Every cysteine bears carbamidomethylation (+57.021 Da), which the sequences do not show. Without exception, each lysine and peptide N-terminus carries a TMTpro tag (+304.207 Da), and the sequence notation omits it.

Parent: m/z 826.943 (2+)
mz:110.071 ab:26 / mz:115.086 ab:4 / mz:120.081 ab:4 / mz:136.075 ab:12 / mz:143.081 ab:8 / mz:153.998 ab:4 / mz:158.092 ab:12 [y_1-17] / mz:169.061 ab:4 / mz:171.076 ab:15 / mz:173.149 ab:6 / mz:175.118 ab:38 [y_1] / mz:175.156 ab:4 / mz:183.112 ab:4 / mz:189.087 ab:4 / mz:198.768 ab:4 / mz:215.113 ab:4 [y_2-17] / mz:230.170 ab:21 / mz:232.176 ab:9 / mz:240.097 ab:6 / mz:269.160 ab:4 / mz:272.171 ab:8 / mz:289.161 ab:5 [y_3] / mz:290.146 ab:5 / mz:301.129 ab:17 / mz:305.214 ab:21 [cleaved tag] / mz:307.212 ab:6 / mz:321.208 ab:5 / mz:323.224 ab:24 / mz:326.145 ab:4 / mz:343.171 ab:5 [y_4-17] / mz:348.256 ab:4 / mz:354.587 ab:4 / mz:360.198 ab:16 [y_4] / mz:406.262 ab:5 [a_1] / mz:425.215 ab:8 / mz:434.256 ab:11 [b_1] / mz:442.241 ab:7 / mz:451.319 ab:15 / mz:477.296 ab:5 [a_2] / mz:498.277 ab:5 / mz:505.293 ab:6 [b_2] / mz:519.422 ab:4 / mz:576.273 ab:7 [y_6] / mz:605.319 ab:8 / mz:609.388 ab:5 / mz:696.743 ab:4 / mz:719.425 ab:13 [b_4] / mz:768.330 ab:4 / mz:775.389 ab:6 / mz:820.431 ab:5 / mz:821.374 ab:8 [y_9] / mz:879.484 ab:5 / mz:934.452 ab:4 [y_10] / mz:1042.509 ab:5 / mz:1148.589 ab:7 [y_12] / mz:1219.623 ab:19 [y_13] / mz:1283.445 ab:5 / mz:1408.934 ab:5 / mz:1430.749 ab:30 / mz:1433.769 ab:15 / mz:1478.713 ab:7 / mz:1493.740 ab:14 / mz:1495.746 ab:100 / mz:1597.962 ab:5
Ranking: {"EATLLASSSEAGGR": 0.99}
Modified residues: only the fixed ones
Formula: C62[13C]7H118N18[15N]2O26
Calculated mass: 1651.8702 Da
Intensity explained: 28%
Bond coverage: 8 of 13
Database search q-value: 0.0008
Source protein: DNA-directed RNA polymerase I subunit RPA34 (Polr1g, Q76KJ5)
Taxon: Mus musculus
Observed mass: 1651.871 Da
Residues the ladder does not order: T3-L4, A6-S8, S9-E10

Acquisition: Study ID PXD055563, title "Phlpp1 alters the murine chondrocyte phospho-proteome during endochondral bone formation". Source organism: Mus musculus. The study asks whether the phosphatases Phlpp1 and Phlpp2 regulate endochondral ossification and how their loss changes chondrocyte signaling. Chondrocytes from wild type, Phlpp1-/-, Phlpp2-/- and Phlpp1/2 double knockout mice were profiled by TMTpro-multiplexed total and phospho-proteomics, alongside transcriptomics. Sample conditions: material: chondrocytes; extract: total protein (unenriched); fraction: 09. The peptides come from proteins digested with trypsin. The spectra were recorded on Orbitrap Fusion Lumos.